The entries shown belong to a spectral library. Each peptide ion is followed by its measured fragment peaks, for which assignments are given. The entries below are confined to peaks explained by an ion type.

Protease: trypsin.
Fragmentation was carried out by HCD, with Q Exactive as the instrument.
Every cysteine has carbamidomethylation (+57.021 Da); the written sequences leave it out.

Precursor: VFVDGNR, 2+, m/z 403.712
72.081[999] [V immonium];
112.087[14] [R-NH3 immonium];
120.081[809] [F immonium];
158.093[22] [y1-NH3];
175.119[83] [y1];
219.149[839] [a2];
247.144[306] [b2];
272.134[17] [y2-NH3];
329.157[30] [y3-NH3];
346.183[404] [y3];
444.185[25] [y4-NH3];
461.210[286] [y4];
560.278[497] [y5];
707.346[87] [y6]
Confidence in the match: very high

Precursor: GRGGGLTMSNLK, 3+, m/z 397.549
84.081[403] [K-NH3 immonium];
86.096[999] [L/I immonium];
87.055[161] [N immonium];
104.053[497] [M immonium];
129.102[413] [y1-H2O];
130.086[173] [y1-NH3];
147.113[328] [y1];
202.082[298] [internal SN];
205.100[202] [internal TM-CO];
233.095[94] [internal TM];
260.198[214] [y2];
300.167[107] [b7²⁺];
333.123[182] [internal MSN];
357.199[174] [a5];
374.239[93] [y3];
385.194[675] [b5];
391.544[119] [precursor-H2O³⁺];
461.272[930] [y4];
470.283[753] [a6];
498.278[752] [b6];
571.329[126] [a7];
581.312[176] [b7-H2O];
592.311[602] [y5];
599.327[228] [b7];
693.360[192] [y6]
Confidence in the match: very high